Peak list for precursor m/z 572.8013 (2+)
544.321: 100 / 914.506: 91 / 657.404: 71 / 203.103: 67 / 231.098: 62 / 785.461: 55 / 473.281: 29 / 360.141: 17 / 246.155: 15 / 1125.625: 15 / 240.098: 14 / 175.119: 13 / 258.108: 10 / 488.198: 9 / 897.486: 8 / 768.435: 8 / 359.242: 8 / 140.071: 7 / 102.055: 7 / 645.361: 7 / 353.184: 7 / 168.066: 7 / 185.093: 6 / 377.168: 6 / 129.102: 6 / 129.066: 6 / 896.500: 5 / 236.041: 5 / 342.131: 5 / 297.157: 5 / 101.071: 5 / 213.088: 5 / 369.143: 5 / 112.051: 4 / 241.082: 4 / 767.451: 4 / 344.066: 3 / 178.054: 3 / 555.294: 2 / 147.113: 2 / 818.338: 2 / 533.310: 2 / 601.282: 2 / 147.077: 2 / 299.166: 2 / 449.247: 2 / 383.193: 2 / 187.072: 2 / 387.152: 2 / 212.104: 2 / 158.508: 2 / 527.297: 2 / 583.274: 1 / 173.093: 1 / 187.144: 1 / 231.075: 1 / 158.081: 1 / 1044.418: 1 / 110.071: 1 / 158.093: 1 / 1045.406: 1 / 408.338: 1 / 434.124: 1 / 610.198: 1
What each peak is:
  101.071 immonium Q
  102.055 immonium E
  158.093 y1-NH3
  175.119 y1
  203.103 a2
  213.088 b2-H2O
  231.098 b2
  240.098 EQ-H2O internal
  246.155 y2
  258.108 EQ internal
  342.131 b3-H2O
  359.242 y3
  360.141 b3
  369.143 EEQ-H2O internal
  387.152 EEQ internal
  449.247 y8-NH3^2
  473.281 y4
  488.198 b4
  527.297 y5-NH3
  544.321 y5
  583.274 b5-H2O
  601.282 b5
  657.404 y6
  768.435 y7-NH3
  785.461 y7
  896.500 y8-H2O
  897.486 y8-NH3
  914.506 y8
Match: TEEQLANIAR
Match confidence: 99%
Modified residues: none; Molecular formula: C47H81N15O18; Precursor mass error: -0.3 ppm; Protein match: Transketolase 1 (tktA, P27302); Position in protein: 529-538; Precursor neutral mass: 1143.588 Da

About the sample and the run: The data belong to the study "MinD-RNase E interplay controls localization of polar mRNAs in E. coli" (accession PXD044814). Origin (species): Escherichia coli. Proteolytic enzyme: trypsin. Measured on Q Exactive Plus. Charge deconvolution was applied to those fragments whose charge was readable.